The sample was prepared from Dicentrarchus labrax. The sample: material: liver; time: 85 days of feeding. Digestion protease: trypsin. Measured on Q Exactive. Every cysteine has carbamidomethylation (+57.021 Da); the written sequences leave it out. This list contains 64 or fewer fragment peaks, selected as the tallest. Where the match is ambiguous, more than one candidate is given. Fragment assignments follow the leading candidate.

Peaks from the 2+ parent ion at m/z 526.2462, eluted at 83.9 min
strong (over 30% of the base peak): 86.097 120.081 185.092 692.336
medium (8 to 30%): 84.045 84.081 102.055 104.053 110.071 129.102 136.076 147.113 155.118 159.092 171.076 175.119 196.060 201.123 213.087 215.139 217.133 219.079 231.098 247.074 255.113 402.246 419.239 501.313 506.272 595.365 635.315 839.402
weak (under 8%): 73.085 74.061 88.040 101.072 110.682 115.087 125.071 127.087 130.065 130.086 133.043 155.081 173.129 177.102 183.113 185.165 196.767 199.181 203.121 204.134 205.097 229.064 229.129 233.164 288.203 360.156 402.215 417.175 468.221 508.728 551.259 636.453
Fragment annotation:
- 175.119: y1
- 419.239: y3
- 506.272: y4
- 635.315: y5
- 692.336: y6
- 839.402: y7
- 213.087: b2
- 360.156: b3
- 417.175: b4
- 402.215: y3-17
- 88.040: a1
- 185.092: a2
- 177.102: int. FG-28
- 205.097: int. FG
- 84.045: E-18 immonium
- 102.055: E immonium
- 120.081: F immonium
Candidate sequences:
1) DPFGESPFR (almost certain)
Mods: none; Formula: C48H66N12O15; Monoisotopic mass: 1050.4771 Da; Cleavages seen: 6 of 8; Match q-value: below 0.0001; Organism: Dicentrarchus labrax; Observed mass: 1050.478 Da